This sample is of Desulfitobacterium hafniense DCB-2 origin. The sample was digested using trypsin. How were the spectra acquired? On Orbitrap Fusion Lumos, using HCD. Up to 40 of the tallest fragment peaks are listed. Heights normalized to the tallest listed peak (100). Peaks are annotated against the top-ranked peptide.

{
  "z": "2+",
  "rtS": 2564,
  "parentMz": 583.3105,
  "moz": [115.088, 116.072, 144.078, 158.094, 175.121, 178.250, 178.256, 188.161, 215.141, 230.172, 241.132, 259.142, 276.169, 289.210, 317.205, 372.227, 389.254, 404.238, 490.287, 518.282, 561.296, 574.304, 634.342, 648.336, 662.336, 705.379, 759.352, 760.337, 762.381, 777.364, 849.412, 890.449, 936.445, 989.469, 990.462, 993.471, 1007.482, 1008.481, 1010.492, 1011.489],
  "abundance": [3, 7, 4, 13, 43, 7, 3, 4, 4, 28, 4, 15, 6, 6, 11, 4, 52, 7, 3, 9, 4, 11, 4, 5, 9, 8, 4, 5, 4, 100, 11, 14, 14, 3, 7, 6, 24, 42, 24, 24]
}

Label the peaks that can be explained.
175.121 = y1; 276.169 = y2; 389.254 = y3; 648.336 = y6; 762.381 = y7; 849.412 = y8; 317.205 = b1; 404.238 = b2; 518.282 = b3; 662.336 = b5; 777.364 = b6; 890.449 = b7; 158.094 = y1-17; 259.142 = y2-17; 372.227 = y3-17; 759.352 = b6-18; 760.337 = b6-17; 289.210 = a1; 490.287 = a3; 634.342 = a5; 574.304 = parent-18^2; 215.141 = int LT; 230.172 = cleaved tag

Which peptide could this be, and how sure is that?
{"[TMT6plex]-SSNGSDLTR": 0.99}

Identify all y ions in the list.
y1, y2, y3, y6, y7 and y8.